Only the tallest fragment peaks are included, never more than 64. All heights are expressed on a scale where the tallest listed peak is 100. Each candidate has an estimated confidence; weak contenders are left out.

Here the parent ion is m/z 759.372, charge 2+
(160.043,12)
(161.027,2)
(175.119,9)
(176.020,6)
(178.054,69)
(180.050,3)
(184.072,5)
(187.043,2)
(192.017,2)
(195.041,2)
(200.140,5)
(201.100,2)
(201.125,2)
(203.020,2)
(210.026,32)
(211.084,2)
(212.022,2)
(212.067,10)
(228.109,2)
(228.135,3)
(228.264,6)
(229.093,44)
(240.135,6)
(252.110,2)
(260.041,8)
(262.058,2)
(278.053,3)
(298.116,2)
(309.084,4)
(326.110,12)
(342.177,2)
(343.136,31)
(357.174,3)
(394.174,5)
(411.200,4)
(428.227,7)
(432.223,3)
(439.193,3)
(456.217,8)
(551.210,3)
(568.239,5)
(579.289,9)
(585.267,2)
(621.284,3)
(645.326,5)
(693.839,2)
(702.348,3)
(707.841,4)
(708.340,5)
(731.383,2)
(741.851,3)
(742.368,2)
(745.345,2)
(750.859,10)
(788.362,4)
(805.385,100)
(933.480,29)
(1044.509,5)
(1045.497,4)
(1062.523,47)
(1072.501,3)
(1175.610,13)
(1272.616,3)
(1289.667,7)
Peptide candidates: {"NNNIEKPEFQER": "very high"}
Molecular formula: C64H100N20O23
Share of listed intensity explained: 66%
Bond coverage: 10 of 11
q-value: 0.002
Protein: Pheromone-binding protein Gp-9 (DBV15_09922, A0A4V3S9U5)
Position in protein: 58-69
Fragment assignments: 175.119 (y1), 200.140 (internal NI-CO), 201.100 (a2), 211.084 (b2-H2O), 212.067 (b2-NH3), 228.135 (internal NI), 229.093 (b2), 326.110 (b3-NH3), 342.177 (internal NNI), 343.136 (b3), 357.174 (internal NIE), 428.227 (a4), 432.223 (y3), 439.193 (b4-NH3), 456.217 (b4), 568.239 (b5-NH3), 579.289 (y4), 585.267 (b5), 645.326 (y10++), 693.839 (y11-NH3++), 702.348 (y11++), 708.340 (y5), 750.859 (p-NH3++), 788.362 (y6-NH3), 805.385 (y6), 933.480 (y7), 1044.509 (y8-H2O), 1045.497 (y8-NH3), 1062.523 (y8), 1175.610 (y9), 1272.616 (y10-NH3), 1289.667 (y10)

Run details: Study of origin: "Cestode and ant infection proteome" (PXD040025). The sample was sourced from Temnothorax nylanderi. Protease used: trypsin. Acquisition details: instrument Q Exactive HF, fragmentation HCD.